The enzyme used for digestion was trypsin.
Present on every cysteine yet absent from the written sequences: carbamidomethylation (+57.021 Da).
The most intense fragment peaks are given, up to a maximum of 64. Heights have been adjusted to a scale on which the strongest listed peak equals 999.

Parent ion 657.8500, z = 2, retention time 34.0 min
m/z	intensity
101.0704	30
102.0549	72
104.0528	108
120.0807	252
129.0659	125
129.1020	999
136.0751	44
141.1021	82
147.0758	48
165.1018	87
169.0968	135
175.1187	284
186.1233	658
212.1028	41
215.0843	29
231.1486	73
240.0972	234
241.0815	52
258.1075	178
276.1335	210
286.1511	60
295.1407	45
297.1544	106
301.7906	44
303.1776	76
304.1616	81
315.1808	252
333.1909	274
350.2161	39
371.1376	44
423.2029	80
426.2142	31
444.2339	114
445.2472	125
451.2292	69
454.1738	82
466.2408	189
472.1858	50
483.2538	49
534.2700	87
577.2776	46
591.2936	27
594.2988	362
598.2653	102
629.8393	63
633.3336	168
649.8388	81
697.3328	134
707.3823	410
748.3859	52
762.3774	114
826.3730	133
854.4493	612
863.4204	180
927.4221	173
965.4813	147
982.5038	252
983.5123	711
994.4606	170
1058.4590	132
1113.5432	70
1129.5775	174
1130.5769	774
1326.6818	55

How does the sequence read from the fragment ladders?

Converting the precursor at m/z 657.8500 (2+) to neutral mass gives 1313.685 Da.

y ions in order from the C-terminus, measured from water plus a proton (19.018):
y1 175.1187: +156.1009 = R
y2 303.1776: +128.0589 = Q
y3 466.2408: +163.0632 = Y
y4 594.2988: +128.0580 = Q
y5 707.3823: +113.0835 = L/I
y6 854.4493: +147.0670 = F
y7 982.5038: +128.0545 = Q
y8 1129.5775: +147.0737 = F
From: last y ion; to: whole peptide (MH+); difference: 185.12 = a gap that could be G + K

b series, N-terminal end first, starting from the mass of a proton (1.007):
b2 186.1233: +185.1160 = a gap that could be G + K
b3 333.1909: +147.0676 = F

That gives <185.1160>FQFLQYQR; these steps do not settle the rest. I and L are not distinguished.

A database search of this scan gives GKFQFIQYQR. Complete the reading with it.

185.1160: GK, 185.116 by calculation
The whole peptide comes to 1313.688 Da, against 1313.685 measured.

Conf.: firm
Fragment matches: {"b2": 186.1233, "y6": 854.4493, "y5": 707.3823, "y4": 594.2988, "y1": 175.1187, "b3": 333.1909, "immonium F": 120.0807, "b3-18": 315.1808, "y7": 982.5038, "y3": 466.2408, "y8": 1129.5775, "y7-17": 965.4813, "b2-17": 169.0968, "int(FQF)": 423.2029, "y2": 303.1776, "y2-17": 286.1511, "y4-17": 577.2776, "immonium Y": 136.0751, "immonium Q": 101.0704, "b5-17": 591.2936}